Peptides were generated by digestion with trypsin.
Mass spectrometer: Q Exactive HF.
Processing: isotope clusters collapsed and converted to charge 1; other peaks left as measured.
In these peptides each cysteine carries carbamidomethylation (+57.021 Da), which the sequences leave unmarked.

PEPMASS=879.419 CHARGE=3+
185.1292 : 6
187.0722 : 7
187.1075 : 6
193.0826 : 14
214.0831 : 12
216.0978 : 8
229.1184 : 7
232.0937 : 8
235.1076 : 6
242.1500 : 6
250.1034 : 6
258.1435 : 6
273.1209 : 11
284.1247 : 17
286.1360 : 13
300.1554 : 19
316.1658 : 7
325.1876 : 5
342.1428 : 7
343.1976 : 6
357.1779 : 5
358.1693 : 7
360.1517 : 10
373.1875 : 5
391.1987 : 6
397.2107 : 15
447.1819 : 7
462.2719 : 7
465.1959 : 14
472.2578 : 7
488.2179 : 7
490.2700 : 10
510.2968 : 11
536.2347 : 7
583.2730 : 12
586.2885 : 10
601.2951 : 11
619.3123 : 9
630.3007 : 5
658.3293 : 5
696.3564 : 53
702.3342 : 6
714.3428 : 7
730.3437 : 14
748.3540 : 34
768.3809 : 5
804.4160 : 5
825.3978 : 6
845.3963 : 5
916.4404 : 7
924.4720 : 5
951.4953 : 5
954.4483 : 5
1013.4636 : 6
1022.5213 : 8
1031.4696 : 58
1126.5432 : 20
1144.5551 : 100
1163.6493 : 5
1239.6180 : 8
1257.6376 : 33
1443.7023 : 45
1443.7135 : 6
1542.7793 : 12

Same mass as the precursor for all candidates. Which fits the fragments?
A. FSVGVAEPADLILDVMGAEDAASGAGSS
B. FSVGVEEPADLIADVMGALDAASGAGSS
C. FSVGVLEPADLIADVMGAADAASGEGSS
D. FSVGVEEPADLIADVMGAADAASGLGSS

FSVGVEEPADLIADVMGALDAASGAGSS, labeled B. Tally of matched b and y ions: 7 for A, 16 for B, 5 for C and 14 for D.

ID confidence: 0.99
Peak annotations:
int. IA 185.13
int. AD 187.07
int. SV 187.11
y2 193.08
int. ASG 216.10
int. VE 229.12
y3-H2O 232.09
b2 235.11
int. GAL 242.15
y3 250.10
int. SGAG 273.12
int. PAD 284.12
int. ADL 300.16
b3-H2O 316.17
int. SVGV 343.20
int. GALD 357.18
y5-H2O 360.15
b4-H2O 373.19
b4 391.20
int. PADL 397.21
y6-H2O 447.18
a5 462.27
y6 465.20
b5-H2O 472.26
b5 490.27
int. PADLI 510.30
y7 536.23
b6-H2O 601.30
b6 619.31
b7-H2O 730.34
b7 748.35
b8 845.40
b9 916.44
b10-H2O 1013.46
b10 1031.47
b11-H2O 1126.54
b11 1144.56
b12-H2O 1239.62
b12 1257.64
b14 1443.70
b15 1542.78